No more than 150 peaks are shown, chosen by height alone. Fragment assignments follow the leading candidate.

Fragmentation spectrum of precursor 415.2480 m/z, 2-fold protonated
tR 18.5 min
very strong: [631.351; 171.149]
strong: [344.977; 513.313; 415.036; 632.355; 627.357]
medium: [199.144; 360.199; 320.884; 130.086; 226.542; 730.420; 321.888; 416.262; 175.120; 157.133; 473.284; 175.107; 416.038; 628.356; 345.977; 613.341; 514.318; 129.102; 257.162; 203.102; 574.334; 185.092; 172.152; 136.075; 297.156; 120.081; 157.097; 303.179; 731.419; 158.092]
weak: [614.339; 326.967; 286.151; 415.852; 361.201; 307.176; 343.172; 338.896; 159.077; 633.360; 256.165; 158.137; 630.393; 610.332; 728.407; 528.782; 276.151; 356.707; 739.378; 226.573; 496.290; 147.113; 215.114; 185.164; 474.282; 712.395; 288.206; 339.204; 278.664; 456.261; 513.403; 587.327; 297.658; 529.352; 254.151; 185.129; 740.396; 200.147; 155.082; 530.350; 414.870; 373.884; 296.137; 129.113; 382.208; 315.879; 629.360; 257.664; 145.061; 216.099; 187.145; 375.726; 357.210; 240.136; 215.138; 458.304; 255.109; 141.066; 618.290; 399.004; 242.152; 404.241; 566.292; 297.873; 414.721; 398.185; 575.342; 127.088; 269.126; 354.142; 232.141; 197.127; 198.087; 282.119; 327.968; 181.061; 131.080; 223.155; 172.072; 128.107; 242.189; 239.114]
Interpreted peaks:
  175.120 y(1)
  232.141 y(2)
  303.179 y(3)
  360.199 y(4)
  473.284 y(5)
  574.334 y(6)
  631.351 y(7)
  730.420 y(8)
  199.144 b(2)
  256.165 b(3)
  158.092 y(1)-NH3
  215.114 y(2)-NH3
  286.151 y(3)-NH3
  343.172 y(4)-NH3
  456.261 y(5)-NH3
  278.664 y(6)-H2O 2+
  613.341 y(7)-H2O
  307.176 y(7)-H2O 2+
  356.707 y(8)-H2O 2+
  339.204 b(4)-H2O
  171.149 a(2)
  129.102 internal VG-CO
  131.080 internal GT-CO
  141.066 internal GT-H2O
  157.097 internal VG
  159.077 internal GT
  187.145 internal TI-CO
  197.127 internal TI-H2O
  215.138 internal TI
  242.152 internal IGA
  129.113 imm. R
  172.152 a(2) isotope
  200.147 b(2) isotope
  357.210 y(8)-H2O 2+ isotope
  361.201 y(4) isotope
  575.342 y(6) isotope
  614.339 y(7)-H2O isotope
  632.355 y(7) isotope
  633.360 y(7) 2nd isotope
  731.419 y(8) isotope
ID: VVGTIGAGR
Certainty: 99%
Formula: C35H64N12O11 | Theoretical neutral mass: 828.4818 Da | Error: -0.4 ppm | Bond coverage: 8 of 8 | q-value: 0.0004 | From protein: Formate dehydrogenase (FOMPIDRAFT_1168917, S8F027) | Residues: 164-172 | Stretches of unproven order: none

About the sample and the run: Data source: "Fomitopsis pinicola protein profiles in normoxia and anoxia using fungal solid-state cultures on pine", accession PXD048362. Organism: Fomitopsis pinicola. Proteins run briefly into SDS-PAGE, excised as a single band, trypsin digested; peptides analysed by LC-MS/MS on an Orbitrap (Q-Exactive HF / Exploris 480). Enzyme: trypsin. Acquisition instrument: Orbitrap Exploris 480.